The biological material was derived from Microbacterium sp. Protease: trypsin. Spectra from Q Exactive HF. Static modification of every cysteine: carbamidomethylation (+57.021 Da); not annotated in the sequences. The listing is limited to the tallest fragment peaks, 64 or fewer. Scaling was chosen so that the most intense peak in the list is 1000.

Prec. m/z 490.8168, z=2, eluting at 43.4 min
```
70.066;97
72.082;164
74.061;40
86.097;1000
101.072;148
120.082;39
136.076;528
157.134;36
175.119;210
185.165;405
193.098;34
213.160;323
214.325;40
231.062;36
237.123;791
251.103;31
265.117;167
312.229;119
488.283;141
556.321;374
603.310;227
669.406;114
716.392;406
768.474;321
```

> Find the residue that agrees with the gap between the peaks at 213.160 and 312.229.
Subtraction gives 99.069, which matches the residue mass of valine (V) (99.068).

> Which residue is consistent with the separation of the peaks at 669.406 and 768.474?
The gap equals 99.068 and corresponds to valine (V), which has a residue mass of 99.068.

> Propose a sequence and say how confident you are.
* IVVIPQGVR, 99%

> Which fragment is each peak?
mz,ion
86.097,imm(L/I)
185.165,a2
556.321,y5
213.160,b2
768.474,y7
175.119,y1
72.082,imm(V)
101.072,imm(Q)
312.229,b3
669.406,y6
70.066,imm(P)